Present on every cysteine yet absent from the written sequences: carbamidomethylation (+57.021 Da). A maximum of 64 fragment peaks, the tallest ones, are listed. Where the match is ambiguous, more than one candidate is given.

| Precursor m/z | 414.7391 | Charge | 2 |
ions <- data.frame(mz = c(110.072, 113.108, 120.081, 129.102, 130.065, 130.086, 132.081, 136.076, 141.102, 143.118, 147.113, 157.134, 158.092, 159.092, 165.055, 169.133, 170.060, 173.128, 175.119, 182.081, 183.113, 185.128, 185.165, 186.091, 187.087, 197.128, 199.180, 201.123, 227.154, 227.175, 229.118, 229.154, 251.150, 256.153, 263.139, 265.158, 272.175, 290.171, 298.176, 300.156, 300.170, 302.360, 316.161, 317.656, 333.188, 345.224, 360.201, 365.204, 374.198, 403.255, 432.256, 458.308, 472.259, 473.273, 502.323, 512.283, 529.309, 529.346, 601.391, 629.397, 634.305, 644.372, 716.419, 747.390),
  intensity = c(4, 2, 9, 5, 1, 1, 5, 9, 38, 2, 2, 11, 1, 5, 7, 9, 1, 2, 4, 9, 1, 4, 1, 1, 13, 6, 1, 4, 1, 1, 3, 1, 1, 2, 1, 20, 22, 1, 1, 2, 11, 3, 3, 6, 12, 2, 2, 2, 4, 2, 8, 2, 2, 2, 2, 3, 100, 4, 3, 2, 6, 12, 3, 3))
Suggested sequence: LWPVTGR (fairly confident, 95%)
Modified residues: none
Chemical formula: C39H61N11O9
Error: -2.1 ppm
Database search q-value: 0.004
Peptide ends: one end was not made by the enzyme
Order not shown by the fragments: L1-W2, T5-G6
Ion assignments: y1-NH3 = 158.092 | imm W = 159.092 | int(PV-CO) = 169.133 | int(VT-CO) = 173.128 | y1 = 175.119 | int(VT-H2O) = 183.113 | int(PV) = 197.128 | int(VT) = 201.123 | y5-H2O++ = 256.153 | y5++ = 265.158 | a2 = 272.175 | int(PVT) = 298.176 | b2 = 300.170 | y3-NH3 = 316.161 | y3 = 333.188 | y4 = 432.256 | y5-NH3 = 512.283 | y5 = 529.309

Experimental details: The sample comes from Legionella pneumophila. The sample was digested using trypsin. The fragmentation method was HCD, and the measurements were made on Q Exactive.